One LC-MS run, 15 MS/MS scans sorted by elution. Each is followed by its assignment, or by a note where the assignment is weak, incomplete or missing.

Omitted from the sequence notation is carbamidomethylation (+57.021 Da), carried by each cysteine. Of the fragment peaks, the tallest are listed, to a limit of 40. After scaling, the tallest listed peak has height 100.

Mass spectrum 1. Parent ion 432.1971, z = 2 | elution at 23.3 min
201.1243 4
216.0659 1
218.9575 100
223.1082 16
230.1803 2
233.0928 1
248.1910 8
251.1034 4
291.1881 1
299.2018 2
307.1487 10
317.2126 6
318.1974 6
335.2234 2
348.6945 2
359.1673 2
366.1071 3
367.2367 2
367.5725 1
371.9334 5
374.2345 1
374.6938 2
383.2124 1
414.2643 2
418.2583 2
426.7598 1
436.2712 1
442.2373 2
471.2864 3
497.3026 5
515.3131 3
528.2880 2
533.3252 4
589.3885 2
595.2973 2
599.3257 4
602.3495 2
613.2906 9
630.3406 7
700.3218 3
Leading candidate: YS[Phospho]PTSPK[Label:2H(4)], 40% or YSPTS[Phospho]PK[Label:2H(4)], 40% or YSPT[Phospho]SPK[Label:2H(4)], 20%
Observed mass: 862.380 Da
Peak annotations under the best match: 248.1910 -> y2; 335.2234 -> y3; 436.2712 -> y4; 533.3252 -> y5; 700.3218 -> y6; 230.1803 -> y2-H2O; 317.2126 -> y3-H2O; 318.1974 -> y3-NH3; 418.2583 -> y4-H2O; 515.3131 -> y5-H2O; 602.3495 -> y6-H3PO4; 233.0928 -> b2-H3PO4; 383.2124 -> precursor-H3PO4++

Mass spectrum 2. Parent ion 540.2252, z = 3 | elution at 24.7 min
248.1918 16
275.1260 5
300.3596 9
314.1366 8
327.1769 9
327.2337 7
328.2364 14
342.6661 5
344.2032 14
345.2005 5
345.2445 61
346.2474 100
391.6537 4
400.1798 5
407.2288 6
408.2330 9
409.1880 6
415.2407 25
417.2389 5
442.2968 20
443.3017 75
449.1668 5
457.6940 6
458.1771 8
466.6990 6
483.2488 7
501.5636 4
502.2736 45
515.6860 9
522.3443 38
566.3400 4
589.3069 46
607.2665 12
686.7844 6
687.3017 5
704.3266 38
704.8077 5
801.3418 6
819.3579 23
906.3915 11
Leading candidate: IGHHS[Phospho]TSDDSSAYR[Label:13C(6)], 75% or IGHHST[Phospho]SDDSSAYR[Label:13C(6)], 20%
Observed mass: 1617.654 Da
Peak annotations under the best match: 344.2032 -> y2; 415.2407 -> y3; 502.2736 -> y4; 589.3069 -> y5; 704.3266 -> y6; 819.3579 -> y7; 906.3915 -> y8; 458.1771 -> b8++; 515.6860 -> b9++; 327.1769 -> y2-NH3; 687.3017 -> y6-NH3; 801.3418 -> y7-H2O; 607.2665 -> y11-H3PO4++; 391.6537 -> b7-H2O++; 409.1880 -> b8-H3PO4++; 449.1668 -> b8-H2O++; 466.6990 -> b9-H3PO4++

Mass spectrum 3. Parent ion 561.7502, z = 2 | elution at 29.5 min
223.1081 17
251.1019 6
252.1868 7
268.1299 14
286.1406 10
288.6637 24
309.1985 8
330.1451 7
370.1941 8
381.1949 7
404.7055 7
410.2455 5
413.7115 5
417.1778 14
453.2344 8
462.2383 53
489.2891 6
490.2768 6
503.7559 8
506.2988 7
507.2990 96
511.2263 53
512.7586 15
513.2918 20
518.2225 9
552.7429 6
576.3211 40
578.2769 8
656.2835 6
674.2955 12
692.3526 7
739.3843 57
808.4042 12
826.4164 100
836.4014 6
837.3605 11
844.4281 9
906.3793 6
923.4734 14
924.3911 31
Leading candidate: TPSYS[Phospho]PTQR[Label:13C(6)], 99%
Modifications: phosphorylation on S5 and a heavy SILAC label on R9
Theoretical neutral mass: 1121.4850 Da
Observed mass: 1121.486 Da
Order not fixed by the main ion series: Q8-R9
Peak annotations: 309.1985 -> y2; 410.2455 -> y3; 507.2990 -> y4; 674.2955 -> y5; 837.3605 -> y6; 924.3911 -> y7; 511.2263 -> y8++; 286.1406 -> b3; 489.2891 -> y4-H2O; 490.2768 -> y4-NH3; 576.3211 -> y5-H3PO4; 656.2835 -> y5-H2O; 288.6637 -> y5-H3PO4++; 739.3843 -> y6-H3PO4; 370.1941 -> y6-H3PO4++; 826.4164 -> y7-H3PO4; 906.3793 -> y7-H2O; 413.7115 -> y7-H3PO4++; 923.4734 -> y8-H3PO4; 462.2383 -> y8-H3PO4++; 268.1299 -> b3-H2O; 518.2225 -> b5-H3PO4; 512.7586 -> precursor-H3PO4++; 552.7429 -> precursor-H2O++; 223.1081 -> int SY-CO; 251.1019 -> int SY

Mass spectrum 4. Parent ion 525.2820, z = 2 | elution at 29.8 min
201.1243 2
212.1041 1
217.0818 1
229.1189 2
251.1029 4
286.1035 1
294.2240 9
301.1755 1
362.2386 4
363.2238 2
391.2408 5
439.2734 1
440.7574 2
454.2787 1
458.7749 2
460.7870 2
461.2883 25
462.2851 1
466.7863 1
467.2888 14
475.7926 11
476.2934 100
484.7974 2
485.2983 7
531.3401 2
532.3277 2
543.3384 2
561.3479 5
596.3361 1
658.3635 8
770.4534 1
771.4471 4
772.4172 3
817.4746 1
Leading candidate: VER[Label:13C(6)]PS[Phospho]TLR[Label:13C(6)], 55% or VER[Label:13C(6)]PST[Phospho]LR[Label:13C(6)], 45%
Observed mass: 1048.549 Da
Peak annotations under the best match: 294.2240 -> y2; 229.1189 -> b2; 391.2408 -> b3; 561.3479 -> y5-H3PO4; 362.2386 -> y6-H3PO4++; 658.3635 -> b6-H3PO4; 771.4471 -> b7-H3PO4; 201.1243 -> a2; 476.2934 -> precursor-H3PO4++

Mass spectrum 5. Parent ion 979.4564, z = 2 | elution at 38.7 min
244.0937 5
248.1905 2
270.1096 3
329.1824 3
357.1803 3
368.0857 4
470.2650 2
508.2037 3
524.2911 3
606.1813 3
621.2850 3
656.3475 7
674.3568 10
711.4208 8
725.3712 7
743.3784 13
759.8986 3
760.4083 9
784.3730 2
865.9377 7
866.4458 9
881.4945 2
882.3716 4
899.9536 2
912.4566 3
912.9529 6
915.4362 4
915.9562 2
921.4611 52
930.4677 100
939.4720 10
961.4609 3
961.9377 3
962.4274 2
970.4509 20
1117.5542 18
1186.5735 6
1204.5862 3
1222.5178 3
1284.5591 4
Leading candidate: EPVR[Label:13C(6)]ADS[Phospho]PVHMEQQSR[Label:13C(6)], 90%
Modifications: a heavy SILAC label on R4, phosphorylation on S7 and a heavy SILAC label on R16
Theoretical neutral mass: 1956.8916 Da
Observed mass: 1956.898 Da
Order not fixed by the main ion series: E1-D6, P8-H10, M11-E12, Q13-R16
Peak annotations: 524.2911 -> y4; 784.3730 -> y6; 1117.5542 -> y9; 1284.5591 -> y10; 674.3568 -> b6; 1186.5735 -> y10-H3PO4; 865.9377 -> y15-H3PO4++; 656.3475 -> b6-H2O; 743.3784 -> b7-H3PO4; 930.4677 -> precursor-H3PO4++; 970.4509 -> precursor-H2O++; 866.4458 -> y15-H3PO4++ 13C

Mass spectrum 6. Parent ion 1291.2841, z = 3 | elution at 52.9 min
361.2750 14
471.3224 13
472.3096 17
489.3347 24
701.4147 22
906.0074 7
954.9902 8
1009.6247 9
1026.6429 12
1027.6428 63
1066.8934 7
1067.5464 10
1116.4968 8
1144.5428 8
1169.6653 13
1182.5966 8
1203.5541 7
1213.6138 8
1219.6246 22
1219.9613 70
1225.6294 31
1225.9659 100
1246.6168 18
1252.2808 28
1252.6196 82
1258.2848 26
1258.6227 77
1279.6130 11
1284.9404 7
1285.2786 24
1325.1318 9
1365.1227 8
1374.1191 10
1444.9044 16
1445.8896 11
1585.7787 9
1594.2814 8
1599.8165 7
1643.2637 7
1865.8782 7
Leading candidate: ESEK[Label:2H(4)]S[Phospho]LENETLNK[Label:2H(4)]EEDCHS[Phospho]PTSK[Label:2H(4)]PPK[Label:2H(4)]PDQPLK[Label:2H(4)], 40% or ES[Phospho]EK[Label:2H(4)]SLENETLNK[Label:2H(4)]EEDCHS[Phospho]PTSK[Label:2H(4)]PPK[Label:2H(4)]PDQPLK[Label:2H(4)], 40% or ESEK[Label:2H(4)]SLENET[Phospho]LNK[Label:2H(4)]EEDCHS[Phospho]PTSK[Label:2H(4)]PPK[Label:2H(4)]PDQPLK[Label:2H(4)], 10% or anything else, 10%
Observed mass: 3870.830 Da
Peak annotations under the best match: 361.2750 -> y3; 489.3347 -> y4; 701.4147 -> y6; 1027.6428 -> y9; 1444.9044 -> y13; 954.9902 -> y16++; 471.3224 -> y4-H2O; 472.3096 -> y4-NH3; 1009.6247 -> y9-H2O; 906.0074 -> y16-H3PO4++; 1246.6168 -> b11-H3PO4; 1865.8782 -> b16-H3PO4; 1374.1191 -> b23-H3PO4++; 1643.2637 -> b28-H3PO4++; 1258.6227 -> precursor-H3PO4+++; 1285.2786 -> precursor-H2O+++

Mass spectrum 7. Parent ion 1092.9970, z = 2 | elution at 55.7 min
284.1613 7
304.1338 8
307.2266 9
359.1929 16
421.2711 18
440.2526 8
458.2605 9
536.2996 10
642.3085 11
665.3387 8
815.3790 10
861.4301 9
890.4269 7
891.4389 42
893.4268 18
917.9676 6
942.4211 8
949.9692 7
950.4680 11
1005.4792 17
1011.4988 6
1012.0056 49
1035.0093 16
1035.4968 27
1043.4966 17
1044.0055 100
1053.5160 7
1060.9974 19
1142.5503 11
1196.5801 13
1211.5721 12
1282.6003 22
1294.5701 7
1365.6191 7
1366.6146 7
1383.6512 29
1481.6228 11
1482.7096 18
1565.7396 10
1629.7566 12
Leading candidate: STIGVM[Oxidation]VTAS[Phospho]HNPEEDNGVK[Label:2H(4)], 95%
Modifications: oxidation on M6, phosphorylation on S10 and a SILAC label on K20
Theoretical neutral mass: 2183.9708 Da
Observed mass: 2183.979 Da
Order not fixed by the main ion series: S1-I3, M6-V7, T8-S10, P13-E14, G18-K20
Peak annotations: 307.2266 -> y3; 421.2711 -> y4; 536.2996 -> y5; 665.3387 -> y6; 891.4389 -> y8; 1005.4792 -> y9; 1142.5503 -> y10; 1481.6228 -> y13; 942.4211 -> y17++; 359.1929 -> b4; 458.2605 -> b5; 1294.5701 -> b12; 1211.5721 -> y11-H3PO4; 1282.6003 -> y12-H3PO4; 1383.6512 -> y13-H3PO4; 1482.7096 -> y14-H3PO4; 1629.7566 -> y15-H3PO4; 815.3790 -> y15-H3PO4++; 893.4268 -> y17-H3PO4++; 949.9692 -> y18-H3PO4++; 284.1613 -> b3-H2O; 440.2526 -> b5-H2O; 1196.5801 -> b12-H3PO4; 1044.0055 -> precursor-H3PO4++; 1060.9974 -> precursor-CH4SO++; 304.1338 -> int GVM[Oxidation]; 950.4680 -> y18-H3PO4++ 13C

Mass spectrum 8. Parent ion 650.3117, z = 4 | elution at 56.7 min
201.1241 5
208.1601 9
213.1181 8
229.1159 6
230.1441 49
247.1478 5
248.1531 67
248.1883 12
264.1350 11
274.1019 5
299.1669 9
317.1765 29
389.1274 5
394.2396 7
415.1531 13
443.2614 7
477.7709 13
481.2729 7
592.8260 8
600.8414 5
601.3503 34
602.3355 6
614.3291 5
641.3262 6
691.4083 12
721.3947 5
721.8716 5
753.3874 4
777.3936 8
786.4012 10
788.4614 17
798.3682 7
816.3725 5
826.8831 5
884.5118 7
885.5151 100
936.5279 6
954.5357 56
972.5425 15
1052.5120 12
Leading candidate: LDSDAVNTIESQSVS[Phospho]PDHNK[Label:2H(4)]EPK[Label:2H(4)], 70% or LDSDAVNTIESQS[Phospho]VSPDHNK[Label:2H(4)]EPK[Label:2H(4)], 15% or anything else, 15%
Observed mass: 2597.218 Da
Peak annotations under the best match: 248.1883 -> y2; 972.5425 -> y8; 229.1159 -> b2; 816.3725 -> b8; 954.5357 -> y8-H2O; 477.7709 -> y8-H2O++; 614.3291 -> y11-H3PO4++; 721.8716 -> y13-H3PO4++; 786.4012 -> y14-H3PO4++; 826.8831 -> y14-NH3++; 798.3682 -> b8-H2O; 201.1241 -> a2; 274.1019 -> int SDA; 389.1274 -> int DSDA

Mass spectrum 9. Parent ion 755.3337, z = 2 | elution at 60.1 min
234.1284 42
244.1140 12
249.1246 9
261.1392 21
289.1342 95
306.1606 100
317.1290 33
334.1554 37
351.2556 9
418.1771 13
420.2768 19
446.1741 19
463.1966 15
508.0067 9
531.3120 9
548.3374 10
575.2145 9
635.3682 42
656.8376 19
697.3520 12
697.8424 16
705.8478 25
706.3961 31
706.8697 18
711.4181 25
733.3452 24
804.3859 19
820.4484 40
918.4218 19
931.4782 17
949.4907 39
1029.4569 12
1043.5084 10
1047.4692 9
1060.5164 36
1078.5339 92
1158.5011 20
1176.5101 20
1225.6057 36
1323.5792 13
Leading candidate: WFEENASQS[Phospho]TVK[Label:2H(4)], 90% or WFEENAS[Phospho]QSTVK[Label:2H(4)], 5%
Modifications: phosphorylation on S9 and a SILAC label on K12
Theoretical neutral mass: 1508.6486 Da
Observed mass: 1508.653 Da
Order not fixed by the main ion series: S7-S9, T10-K12
Peak annotations under the best match: 351.2556 -> y3; 733.3452 -> y6; 804.3859 -> y7; 918.4218 -> y8; 1047.4692 -> y9; 1176.5101 -> y10; 1323.5792 -> y11; 334.1554 -> b2; 463.1966 -> b3; 420.2768 -> y4-H3PO4; 548.3374 -> y5-H3PO4; 635.3682 -> y6-H3PO4; 820.4484 -> y8-H3PO4; 949.4907 -> y9-H3PO4; 1029.4569 -> y9-H2O; 1078.5339 -> y10-H3PO4; 1158.5011 -> y10-H2O; 1225.6057 -> y11-H3PO4; 306.1606 -> a2

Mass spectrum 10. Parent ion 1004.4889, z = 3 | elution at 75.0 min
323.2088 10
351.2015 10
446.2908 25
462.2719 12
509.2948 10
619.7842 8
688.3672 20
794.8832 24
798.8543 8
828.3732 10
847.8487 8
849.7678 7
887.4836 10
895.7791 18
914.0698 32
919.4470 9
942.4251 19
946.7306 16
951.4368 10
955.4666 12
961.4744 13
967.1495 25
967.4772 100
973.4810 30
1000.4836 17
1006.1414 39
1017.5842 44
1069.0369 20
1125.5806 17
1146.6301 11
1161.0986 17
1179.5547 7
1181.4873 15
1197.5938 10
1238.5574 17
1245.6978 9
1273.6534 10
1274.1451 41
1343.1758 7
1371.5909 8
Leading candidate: YGGSVGSQPPPVAPEPGPVPSS[Phospho]PSQEPPTK[Label:2H(4)], 45% or YGGSVGSQPPPVAPEPGPVPS[Phospho]SPSQEPPTK[Label:2H(4)], 10% or anything else, 45%
Observed mass: 3010.445 Da
Peak annotations under the best match: 446.2908 -> y4; 887.4836 -> y8; 1238.5574 -> y11; 619.7842 -> y11++; 794.8832 -> y15++; 1197.5938 -> b13

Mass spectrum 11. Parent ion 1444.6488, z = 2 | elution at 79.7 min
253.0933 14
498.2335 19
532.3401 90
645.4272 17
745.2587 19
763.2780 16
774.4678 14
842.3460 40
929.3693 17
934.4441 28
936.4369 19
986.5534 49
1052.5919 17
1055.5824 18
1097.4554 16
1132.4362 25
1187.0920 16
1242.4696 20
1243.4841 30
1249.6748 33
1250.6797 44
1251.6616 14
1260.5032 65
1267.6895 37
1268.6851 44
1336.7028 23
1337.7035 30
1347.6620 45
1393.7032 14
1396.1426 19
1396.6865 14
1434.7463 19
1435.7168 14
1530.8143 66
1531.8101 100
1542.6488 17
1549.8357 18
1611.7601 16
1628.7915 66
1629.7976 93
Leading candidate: MAESPCSPSGQQPPSPPS[Phospho]PDELPANVK[Label:2H(4)], 60% or MAESPCSPSGQQPPS[Phospho]PPSPDELPANVK[Label:2H(4)], 30%
Observed mass: 2887.283 Da
Peak annotations under the best match: 532.3401 -> y5; 645.4272 -> y6; 774.4678 -> y7; 986.5534 -> y9; 1347.6620 -> y12; 1628.7915 -> y15; 763.2780 -> b7; 1132.4362 -> b11; 1260.5032 -> b12; 1055.5824 -> y10-H3PO4; 1249.6748 -> y12-H3PO4; 1336.7028 -> y13-H3PO4; 1530.8143 -> y15-H3PO4; 1611.7601 -> y15-NH3; 934.4441 -> y17-NH3++; 745.2587 -> b7-H2O; 1243.4841 -> b12-NH3; 498.2335 -> int PSGQQ; 1250.6797 -> y12-H3PO4 13C; 1337.7035 -> y13-H3PO4 13C; 1531.8101 -> y15-H3PO4 13C; 1629.7976 -> y15 13C

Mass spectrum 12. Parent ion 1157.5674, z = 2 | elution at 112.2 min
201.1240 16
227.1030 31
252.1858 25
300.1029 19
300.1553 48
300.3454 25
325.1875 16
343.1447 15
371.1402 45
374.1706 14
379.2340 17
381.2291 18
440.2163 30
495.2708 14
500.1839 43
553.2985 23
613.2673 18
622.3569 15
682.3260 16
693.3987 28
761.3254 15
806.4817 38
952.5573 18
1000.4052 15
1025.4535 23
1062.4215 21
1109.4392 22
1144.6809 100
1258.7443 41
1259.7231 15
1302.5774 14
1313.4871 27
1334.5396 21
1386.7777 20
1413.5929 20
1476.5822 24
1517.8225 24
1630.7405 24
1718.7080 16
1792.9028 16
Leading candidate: QLT[Phospho]VQM[Oxidation]MQNPQILAALQER[Label:13C(6)], 85% or anything else, 15%
Modifications: phosphorylation on T3, oxidation on M6 and a heavy SILAC label on R19
Theoretical neutral mass: 2313.1318 Da
Observed mass: 2313.120 Da
Order not fixed by the main ion series: Q1-V4, Q5-M6, Q8-N9, P10-I12, A15-R19
Peak annotations: 622.3569 -> y5; 693.3987 -> y6; 806.4817 -> y7; 1144.6809 -> y10; 1386.7777 -> y12; 1517.8225 -> y13; 1792.9028 -> y15; 325.1875 -> b3-H3PO4

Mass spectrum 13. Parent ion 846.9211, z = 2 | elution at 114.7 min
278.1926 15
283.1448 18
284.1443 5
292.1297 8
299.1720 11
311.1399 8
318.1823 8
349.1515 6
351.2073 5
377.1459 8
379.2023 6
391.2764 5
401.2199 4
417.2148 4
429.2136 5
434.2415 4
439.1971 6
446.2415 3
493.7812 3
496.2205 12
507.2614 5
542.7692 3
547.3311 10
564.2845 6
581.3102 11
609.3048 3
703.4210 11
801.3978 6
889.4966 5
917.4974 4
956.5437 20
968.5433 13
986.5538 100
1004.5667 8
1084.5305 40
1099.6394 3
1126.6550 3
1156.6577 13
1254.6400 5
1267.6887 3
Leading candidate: FYQGLPWGVS[Phospho]SLPR[Label:13C(6)], 50% or FYQGLPWGVSS[Phospho]LPR[Label:13C(6)], 45%
Observed mass: 1691.828 Da
Peak annotations under the best match: 278.1926 -> y2; 391.2764 -> y3; 801.3978 -> y7; 1084.5305 -> y9; 542.7692 -> y9++; 1254.6400 -> y11; 311.1399 -> b2; 439.1971 -> b3; 496.2205 -> b4; 609.3048 -> b5; 547.3311 -> y5-H3PO4; 703.4210 -> y7-H3PO4; 889.4966 -> y8-H3PO4; 986.5538 -> y9-H3PO4; 493.7812 -> y9-H3PO4++; 1099.6394 -> y10-H3PO4; 1156.6577 -> y11-H3PO4; 283.1448 -> a2; 581.3102 -> a5; 292.1297 -> int YQ; 299.1720 -> int QGL; 349.1515 -> int YQG

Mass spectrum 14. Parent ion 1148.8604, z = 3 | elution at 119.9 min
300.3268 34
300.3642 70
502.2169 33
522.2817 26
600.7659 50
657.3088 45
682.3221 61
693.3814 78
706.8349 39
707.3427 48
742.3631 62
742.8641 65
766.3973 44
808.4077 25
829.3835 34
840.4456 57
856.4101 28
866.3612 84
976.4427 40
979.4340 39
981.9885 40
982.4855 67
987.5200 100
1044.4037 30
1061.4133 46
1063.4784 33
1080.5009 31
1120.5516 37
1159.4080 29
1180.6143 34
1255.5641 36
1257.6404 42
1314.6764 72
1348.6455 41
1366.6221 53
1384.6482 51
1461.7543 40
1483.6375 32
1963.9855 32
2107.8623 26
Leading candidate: QFQGT[Phospho]DSGEEPLLPTSESFGGNVFFSAQNAAK[Label:2H(4)], 65% or QFQGTDS[Phospho]GEEPLLPTSESFGGNVFFSAQNAAK[Label:2H(4)], 20%
Observed mass: 3443.559 Da
Peak annotations under the best match: 693.3814 -> y7; 840.4456 -> y8; 987.5200 -> y9; 1257.6404 -> y12; 1314.6764 -> y13; 1461.7543 -> y14; 981.9885 -> y19++; 1159.4080 -> b10; 1061.4133 -> b10-H3PO4; 1384.6482 -> b13-H3PO4; 502.2169 -> int PTSES; 982.4855 -> y19++ 13C

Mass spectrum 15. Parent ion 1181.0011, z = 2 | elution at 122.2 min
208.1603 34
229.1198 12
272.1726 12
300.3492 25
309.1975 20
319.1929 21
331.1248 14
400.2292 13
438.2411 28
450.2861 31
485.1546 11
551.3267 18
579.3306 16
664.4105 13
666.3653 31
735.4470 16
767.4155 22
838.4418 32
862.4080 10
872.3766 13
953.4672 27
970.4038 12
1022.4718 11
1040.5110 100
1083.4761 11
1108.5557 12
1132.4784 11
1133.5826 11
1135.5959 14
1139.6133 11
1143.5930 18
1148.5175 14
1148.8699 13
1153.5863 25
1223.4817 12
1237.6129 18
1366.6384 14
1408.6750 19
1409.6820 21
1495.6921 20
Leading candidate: IIS[Phospho]ENSMDS[Phospho]AISDATSELEGK[Label:2H(4)], 60% or IISENS[Phospho]MDS[Phospho]AISDATSELEGK[Label:2H(4)], 30% or anything else, 10%
Observed mass: 2359.988 Da
Peak annotations under the best match: 208.1603 -> y2; 450.2861 -> y4; 579.3306 -> y5; 666.3653 -> y6; 767.4155 -> y7; 838.4418 -> y8; 953.4672 -> y9; 1040.5110 -> y10; 1153.5863 -> y11; 319.1929 -> y3-H2O; 1135.5959 -> y11-H2O; 1408.6750 -> y14-H3PO4; 872.3766 -> b8-H3PO4; 1223.4817 -> b11-H3PO4; 331.1248 -> int ENS; 1409.6820 -> y14-H3PO4 13C

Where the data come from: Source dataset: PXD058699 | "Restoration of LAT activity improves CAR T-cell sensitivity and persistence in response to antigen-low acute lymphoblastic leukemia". Sample organism: Homo sapiens. Recorded for this sample: strain: Jurkat (CD22BBz CAR clone) co-incubated with NALM6; material: cells; time: 15 min co-incubation; extract: phosphopeptides (TiO2 and Fe-NTA enrichment); fraction: high pH fraction 11. Protease: trypsin. Instrument: Q Exactive HF-X; fragmentation: HCD.